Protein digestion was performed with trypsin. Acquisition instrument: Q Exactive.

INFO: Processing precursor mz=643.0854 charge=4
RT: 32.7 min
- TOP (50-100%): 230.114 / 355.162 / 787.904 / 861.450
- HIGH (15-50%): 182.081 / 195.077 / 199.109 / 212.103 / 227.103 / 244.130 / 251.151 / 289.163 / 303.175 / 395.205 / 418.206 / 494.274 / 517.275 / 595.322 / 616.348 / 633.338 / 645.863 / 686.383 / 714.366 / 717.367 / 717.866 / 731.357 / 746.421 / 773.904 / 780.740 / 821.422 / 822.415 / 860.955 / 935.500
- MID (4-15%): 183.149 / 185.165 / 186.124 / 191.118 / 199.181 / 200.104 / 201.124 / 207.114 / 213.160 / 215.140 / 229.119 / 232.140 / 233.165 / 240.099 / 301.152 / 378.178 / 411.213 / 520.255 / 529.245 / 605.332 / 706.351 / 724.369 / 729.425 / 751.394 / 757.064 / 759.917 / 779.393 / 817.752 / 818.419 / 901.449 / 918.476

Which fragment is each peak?
212.103	b2-H2O
230.114	b2
232.140	y2
289.163	y5-H2O++
301.152	b3
378.178	y3-NH3
395.205	y3
411.213	y7++
494.274	y4
595.322	y5
645.863	y11++
706.351	y6-H2O
724.369	y6
757.064	y19+++
759.917	y13++
780.740	y20+++
818.419	b14++
821.422	y7

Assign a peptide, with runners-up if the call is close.
TQAFDRNAFLDRLSLPETVYGR 99%

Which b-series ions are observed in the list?
b2, b3 and b14.